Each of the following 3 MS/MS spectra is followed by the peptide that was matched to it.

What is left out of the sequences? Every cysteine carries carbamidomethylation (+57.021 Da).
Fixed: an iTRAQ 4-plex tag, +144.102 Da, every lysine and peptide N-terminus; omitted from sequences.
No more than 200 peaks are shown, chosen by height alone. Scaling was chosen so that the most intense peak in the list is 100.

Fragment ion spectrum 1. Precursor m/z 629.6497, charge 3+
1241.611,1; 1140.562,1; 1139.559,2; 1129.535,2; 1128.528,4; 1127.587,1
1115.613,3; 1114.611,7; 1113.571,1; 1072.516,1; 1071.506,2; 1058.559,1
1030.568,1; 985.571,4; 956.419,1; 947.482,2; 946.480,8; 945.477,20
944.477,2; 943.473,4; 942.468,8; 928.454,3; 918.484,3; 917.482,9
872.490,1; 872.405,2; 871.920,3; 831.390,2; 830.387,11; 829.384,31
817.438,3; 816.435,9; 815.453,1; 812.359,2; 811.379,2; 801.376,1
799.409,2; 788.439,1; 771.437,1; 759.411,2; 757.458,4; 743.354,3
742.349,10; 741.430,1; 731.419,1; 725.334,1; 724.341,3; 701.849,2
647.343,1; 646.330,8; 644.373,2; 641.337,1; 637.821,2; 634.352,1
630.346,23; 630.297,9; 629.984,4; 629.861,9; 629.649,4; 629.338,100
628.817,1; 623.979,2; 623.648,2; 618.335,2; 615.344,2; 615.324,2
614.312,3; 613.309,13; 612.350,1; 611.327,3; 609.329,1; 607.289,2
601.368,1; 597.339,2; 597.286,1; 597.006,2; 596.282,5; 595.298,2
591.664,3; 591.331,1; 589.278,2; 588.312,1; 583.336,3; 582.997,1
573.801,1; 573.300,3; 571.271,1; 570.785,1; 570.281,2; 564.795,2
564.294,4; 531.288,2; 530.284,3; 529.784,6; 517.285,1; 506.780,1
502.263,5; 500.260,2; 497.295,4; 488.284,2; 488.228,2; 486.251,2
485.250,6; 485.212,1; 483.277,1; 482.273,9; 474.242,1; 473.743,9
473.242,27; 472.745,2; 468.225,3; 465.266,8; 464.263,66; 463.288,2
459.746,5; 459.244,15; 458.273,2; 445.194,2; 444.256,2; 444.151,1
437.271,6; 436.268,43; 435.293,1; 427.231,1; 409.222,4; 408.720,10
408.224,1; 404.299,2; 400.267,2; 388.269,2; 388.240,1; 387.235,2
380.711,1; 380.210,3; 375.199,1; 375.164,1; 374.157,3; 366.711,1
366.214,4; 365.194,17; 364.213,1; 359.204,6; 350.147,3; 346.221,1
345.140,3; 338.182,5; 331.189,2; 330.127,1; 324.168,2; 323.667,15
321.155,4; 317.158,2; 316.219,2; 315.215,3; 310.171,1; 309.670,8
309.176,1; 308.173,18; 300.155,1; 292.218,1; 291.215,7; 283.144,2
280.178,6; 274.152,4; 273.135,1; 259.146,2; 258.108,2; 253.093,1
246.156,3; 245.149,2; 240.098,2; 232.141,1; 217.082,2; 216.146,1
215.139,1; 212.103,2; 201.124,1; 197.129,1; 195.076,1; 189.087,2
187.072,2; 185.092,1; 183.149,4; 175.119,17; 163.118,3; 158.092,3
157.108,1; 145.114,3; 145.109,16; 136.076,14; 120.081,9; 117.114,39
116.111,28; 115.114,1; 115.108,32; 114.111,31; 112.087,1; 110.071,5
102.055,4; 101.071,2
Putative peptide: SREELGELSEQFYR
Probability: 99%
Other contenders: -
Calculated monoisotopic mass: 1885.9292 Da
Taxon: Mus musculus
Fragment assignments: 101.071 [imm Q], 102.055 [imm E], 112.087 [imm R-NH3], 114.111 [tag reporter], 115.108 [tag reporter], 115.114 [tag reporter], 116.111 [tag reporter], 117.114 [tag reporter], 120.081 [imm F], 136.076 [imm Y], 145.109 [intact tag], 157.108 [y1-H2O], 158.092 [y1-NH3], 175.119 [y1], 187.072 [internal GE], 189.087 [internal SE-CO], 201.124 [internal LS], 217.082 [internal SE], 232.141 [b1], 240.098 [internal EQ-H2O], 258.108 [internal EQ], 259.146 [b3(2+)], 300.155 [internal ELG], 321.155 [y2-NH3], 323.667 [b4(2+)], 324.168 [b4(2+)+i], 338.182 [y2], 345.140 [internal SEQ], 380.210 [b5(2+)], 380.711 [b5(2+)+i], 408.720 [b6(2+)], 409.222 [b6(2+)+i], 468.225 [y3-NH3], 473.242 [b7(2+)], 473.743 [b7(2+)+i], 474.242 [b7(2+)+2i], 485.250 [y3], 486.251 [y3+i], 500.260 [b3-NH3], 517.285 [b3], 529.784 [b8(2+)], 530.284 [b8(2+)+i], 564.294 [b9-H2O(2+)], 564.795 [b9-H2O(2+)+i], 573.300 [b9(2+)], 573.801 [b9(2+)+i], 595.298 [y4-H2O], 596.282 [y4-NH3], 597.286 [y4-NH3+i], 613.309 [y4], 614.312 [y4+i], 618.335 [a4], 623.648 [precursor-H2O(3+)], 623.979 [precursor-H2O(3+)+i], 629.649 [precursor(3+)], 629.984 [precursor(3+)+i], 637.821 [b10(2+)], 646.330 [b4], 701.849 [b11(2+)], 724.341 [y5-H2O], 731.419 [a5], 742.349 [y5], 743.354 [y5+i], 759.411 [b5], 788.439 [a6], 799.409 [b6-NH3], 811.379 [y6-H2O], 812.359 [y6-NH3], 816.435 [b6], 817.438 [b6+i], 829.384 [y6], 830.387 [y6+i], 831.390 [y6+2i], 917.482 [a7], 918.484 [a7+i], 928.454 [b7-NH3], 942.468 [y7], 943.473 [y7+i], 944.477 [y7+2i], 945.477 [b7], 946.480 [b7+i], 947.482 [b7+2i], 1030.568 [a8], 1058.559 [b8], 1071.506 [y8], 1072.516 [y8+i], 1127.587 [b9-H2O], 1128.528 [y9], 1129.535 [y9+i], 1241.611 [y10]

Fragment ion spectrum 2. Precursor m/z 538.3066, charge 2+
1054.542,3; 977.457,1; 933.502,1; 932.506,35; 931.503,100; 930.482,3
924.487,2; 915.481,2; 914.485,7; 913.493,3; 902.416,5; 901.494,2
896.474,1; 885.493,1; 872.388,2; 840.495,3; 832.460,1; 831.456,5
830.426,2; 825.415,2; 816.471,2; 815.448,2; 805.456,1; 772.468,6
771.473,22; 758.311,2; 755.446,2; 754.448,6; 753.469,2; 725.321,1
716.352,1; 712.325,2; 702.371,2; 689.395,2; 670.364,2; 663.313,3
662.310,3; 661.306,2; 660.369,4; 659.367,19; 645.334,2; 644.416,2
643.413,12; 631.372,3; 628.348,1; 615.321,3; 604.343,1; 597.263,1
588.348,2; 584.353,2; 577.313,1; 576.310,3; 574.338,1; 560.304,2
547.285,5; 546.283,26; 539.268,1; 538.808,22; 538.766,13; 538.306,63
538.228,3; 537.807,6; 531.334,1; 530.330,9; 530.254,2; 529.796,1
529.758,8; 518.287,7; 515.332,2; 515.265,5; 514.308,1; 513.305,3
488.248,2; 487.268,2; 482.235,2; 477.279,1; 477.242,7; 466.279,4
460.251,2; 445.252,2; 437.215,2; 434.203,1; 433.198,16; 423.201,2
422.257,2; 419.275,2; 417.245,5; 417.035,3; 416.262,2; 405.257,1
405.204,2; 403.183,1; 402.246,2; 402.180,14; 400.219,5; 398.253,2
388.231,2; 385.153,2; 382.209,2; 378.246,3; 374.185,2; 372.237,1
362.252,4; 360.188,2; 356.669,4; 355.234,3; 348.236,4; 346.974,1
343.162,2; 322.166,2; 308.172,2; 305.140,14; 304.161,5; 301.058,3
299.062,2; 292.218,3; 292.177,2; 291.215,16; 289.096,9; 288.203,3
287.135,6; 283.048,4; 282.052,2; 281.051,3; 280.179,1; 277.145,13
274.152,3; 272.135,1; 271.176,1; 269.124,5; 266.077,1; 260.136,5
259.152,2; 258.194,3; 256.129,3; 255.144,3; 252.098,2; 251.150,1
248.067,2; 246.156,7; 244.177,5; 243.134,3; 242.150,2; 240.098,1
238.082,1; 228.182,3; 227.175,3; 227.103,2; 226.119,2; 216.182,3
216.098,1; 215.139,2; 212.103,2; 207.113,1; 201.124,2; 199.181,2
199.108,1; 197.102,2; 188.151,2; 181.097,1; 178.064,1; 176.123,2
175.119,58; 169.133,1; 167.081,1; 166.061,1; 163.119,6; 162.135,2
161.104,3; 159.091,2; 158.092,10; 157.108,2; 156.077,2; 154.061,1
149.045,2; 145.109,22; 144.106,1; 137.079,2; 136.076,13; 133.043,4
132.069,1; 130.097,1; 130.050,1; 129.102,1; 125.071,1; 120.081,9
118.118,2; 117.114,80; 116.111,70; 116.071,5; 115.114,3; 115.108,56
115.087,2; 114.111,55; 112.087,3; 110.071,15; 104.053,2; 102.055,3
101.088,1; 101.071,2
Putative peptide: CQLLLER
Probability: 99%
Other contenders: -
Calculated monoisotopic mass: 1074.5978 Da
Taxon: Mus musculus
Fragment assignments: 101.071 [imm Q], 102.055 [imm E], 112.087 [imm R-NH3], 114.111 [tag reporter], 115.108 [tag reporter], 115.114 [tag reporter], 116.111 [tag reporter], 117.114 [tag reporter], 118.118 [tag reporter+i], 133.043 [imm C(cam)], 145.109 [intact tag], 157.108 [y1-H2O], 158.092 [y1-NH3], 175.119 [y1], 176.123 [y1+i], 277.145 [a1], 287.135 [y2-NH3], 304.161 [y2], 305.140 [b1], 355.234 [internal QLL], 400.219 [y3-NH3], 405.204 [a2], 417.245 [y3], 433.198 [b2], 434.203 [b2+i], 513.305 [y4-NH3], 514.308 [y4-NH3+i], 518.287 [a3], 529.796 [precursor-NH3(2+)], 530.330 [y4], 531.334 [y4+i], 538.306 [precursor(2+)], 538.808 [precursor(2+)+i], 546.283 [b3], 547.285 [b3+i], 631.372 [a4], 643.413 [y5], 644.416 [y5+i], 659.367 [b4], 660.369 [b4+i], 753.469 [y6-H2O], 771.473 [y6], 901.494 [b6]

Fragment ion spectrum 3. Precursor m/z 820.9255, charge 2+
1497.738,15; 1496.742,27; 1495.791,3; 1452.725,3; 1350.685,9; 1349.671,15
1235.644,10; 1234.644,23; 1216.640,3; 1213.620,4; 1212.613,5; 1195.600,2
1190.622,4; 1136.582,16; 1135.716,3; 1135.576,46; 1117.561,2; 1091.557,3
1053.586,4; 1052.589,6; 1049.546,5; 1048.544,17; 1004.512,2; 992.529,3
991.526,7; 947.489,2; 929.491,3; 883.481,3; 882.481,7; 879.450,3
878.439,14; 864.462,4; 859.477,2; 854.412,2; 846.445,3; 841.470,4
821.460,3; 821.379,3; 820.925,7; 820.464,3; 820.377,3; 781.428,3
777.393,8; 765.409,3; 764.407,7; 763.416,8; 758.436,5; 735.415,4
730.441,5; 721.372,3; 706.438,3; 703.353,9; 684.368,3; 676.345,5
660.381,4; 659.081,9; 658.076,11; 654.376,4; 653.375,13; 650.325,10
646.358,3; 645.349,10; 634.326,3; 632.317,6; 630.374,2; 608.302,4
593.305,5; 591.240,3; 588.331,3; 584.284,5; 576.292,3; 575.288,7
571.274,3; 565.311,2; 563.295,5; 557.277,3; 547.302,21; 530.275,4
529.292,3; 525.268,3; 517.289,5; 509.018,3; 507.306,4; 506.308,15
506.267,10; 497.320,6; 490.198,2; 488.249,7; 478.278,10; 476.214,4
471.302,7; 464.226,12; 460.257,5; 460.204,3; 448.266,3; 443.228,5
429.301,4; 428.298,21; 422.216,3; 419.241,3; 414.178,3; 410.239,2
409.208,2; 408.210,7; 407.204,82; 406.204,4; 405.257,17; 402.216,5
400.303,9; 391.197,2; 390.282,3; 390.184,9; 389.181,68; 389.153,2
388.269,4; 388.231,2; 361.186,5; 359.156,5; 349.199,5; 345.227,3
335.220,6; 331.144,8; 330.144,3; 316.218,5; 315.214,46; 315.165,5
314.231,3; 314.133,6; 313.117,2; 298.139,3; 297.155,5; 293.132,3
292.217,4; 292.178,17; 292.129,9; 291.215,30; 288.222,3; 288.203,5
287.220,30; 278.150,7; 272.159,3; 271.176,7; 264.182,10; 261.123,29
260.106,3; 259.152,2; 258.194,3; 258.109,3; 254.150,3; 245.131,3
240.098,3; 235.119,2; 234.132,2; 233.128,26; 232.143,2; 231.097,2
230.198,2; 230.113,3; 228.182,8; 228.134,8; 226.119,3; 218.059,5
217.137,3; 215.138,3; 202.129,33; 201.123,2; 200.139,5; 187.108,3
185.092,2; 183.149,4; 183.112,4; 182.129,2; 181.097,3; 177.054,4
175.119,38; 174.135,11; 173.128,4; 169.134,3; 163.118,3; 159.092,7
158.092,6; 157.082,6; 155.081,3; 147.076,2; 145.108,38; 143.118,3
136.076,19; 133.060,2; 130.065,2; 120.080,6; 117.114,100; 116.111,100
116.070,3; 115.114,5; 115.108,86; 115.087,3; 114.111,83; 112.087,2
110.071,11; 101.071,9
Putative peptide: FDVSGLTTEQMLR
Probability: 99%
Other contenders: -
Calculated monoisotopic mass: 1639.8361 Da
Taxon: Mus musculus
Fragment assignments: 101.071 [imm Q], 112.087 [imm R-NH3], 114.111 [tag reporter], 115.108 [tag reporter], 115.114 [tag reporter], 116.111 [tag reporter], 117.114 [tag reporter], 120.080 [imm F], 145.108 [intact tag], 158.092 [y1-NH3], 175.119 [y1], 254.150 [internal GLT-H2O], 264.182 [a1], 271.176 [y2-NH3], 272.159 [internal GLT], 288.203 [y2], 292.178 [b1], 359.156 [internal TEQ], 402.216 [y3-NH3], 407.204 [b2], 408.210 [b2+i], 419.241 [y3], 460.204 [internal TTEQ], 478.278 [a3], 490.198 [internal TEQM], 529.292 [y4-H2O], 530.275 [y4-NH3], 547.302 [y4], 565.311 [a4], 593.305 [b4], 632.317 [b5-H2O], 650.325 [b5], 676.345 [y5], 735.415 [a6], 763.416 [b6], 777.393 [y6], 820.925 [precursor(2+)], 846.445 [b7-H2O], 864.462 [b7], 878.439 [y7], 879.450 [y7+i], 947.489 [b8-H2O], 991.526 [y8], 992.529 [y8+i], 1048.544 [y9], 1049.546 [y9+i], 1117.561 [y10-H2O], 1135.576 [y10], 1136.582 [y10+i], 1216.640 [y11-H2O], 1234.644 [y11], 1235.644 [y11+i], 1349.671 [y12], 1350.685 [y12+i]

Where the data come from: The sample was taken from Mus musculus. Sample conditions: material: sperm; itraq mix: Cmtm4 knockout and wild type. Proteolysis: trypsin. MS used: Q Exactive.